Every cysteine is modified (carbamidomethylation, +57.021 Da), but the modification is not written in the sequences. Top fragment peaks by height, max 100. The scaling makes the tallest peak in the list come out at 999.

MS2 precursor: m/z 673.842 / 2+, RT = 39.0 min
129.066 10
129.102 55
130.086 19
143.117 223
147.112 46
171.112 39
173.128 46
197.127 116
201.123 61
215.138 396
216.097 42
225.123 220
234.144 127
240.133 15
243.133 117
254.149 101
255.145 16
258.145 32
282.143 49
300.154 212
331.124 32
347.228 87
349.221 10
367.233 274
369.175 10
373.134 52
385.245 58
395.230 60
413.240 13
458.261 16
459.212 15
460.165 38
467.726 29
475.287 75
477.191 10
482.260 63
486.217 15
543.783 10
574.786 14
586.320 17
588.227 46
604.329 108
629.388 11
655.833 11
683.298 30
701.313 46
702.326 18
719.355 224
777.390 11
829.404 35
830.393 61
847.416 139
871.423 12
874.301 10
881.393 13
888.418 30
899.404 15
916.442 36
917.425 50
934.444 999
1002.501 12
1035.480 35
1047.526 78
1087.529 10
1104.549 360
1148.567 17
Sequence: ELGISQDEQLSK
Match confidence: 99%
Modified residues: none; Molecular formula: C56H95N15O23; Share of listed intensity explained: 83%; Bonds covered: 10 of 11; Protein: SH3 domain-containing kinase-binding protein 1 (SH3KBP1, Q96B97); Protein's organism: Homo sapiens; Measured neutral mass: 1345.669 Da
Annotation:
y1: 147.112
y2: 234.144
y3: 347.228
y4: 475.287
y5: 604.329
y6: 719.355
y7: 847.416
y8: 934.444
y8^2+: 467.726
y9: 1047.526
y10: 1104.549
b2: 243.133
b3: 300.154
b4: 413.240
y1-H2O: 129.102
y1-NH3: 130.086
y4-NH3: 458.261
y5-H2O: 586.320
y6-NH3: 702.326
y7-H2O: 829.404
y7-NH3: 830.393
y8-H2O: 916.442
y8-NH3: 917.425
y8-NH3^2+: 459.212
y10-NH3: 1087.529
b2-H2O: 225.123
b3-H2O: 282.143
b4-H2O: 395.230
b5-H2O: 482.260
a2: 215.138
a4: 385.245
internal-LG-CO: 143.117
internal-LG: 171.112
internal-IS-CO: 173.128
internal-IS: 201.123
internal-SQ: 216.097
internal-GIS-H2O: 240.133
internal-GIS: 258.145
internal-SQD: 331.124
internal-QDE: 373.134
internal-SQDE: 460.165
internal-DEQL: 486.217

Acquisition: This sample is of Homo sapiens origin. Fragmentation technique: HCD.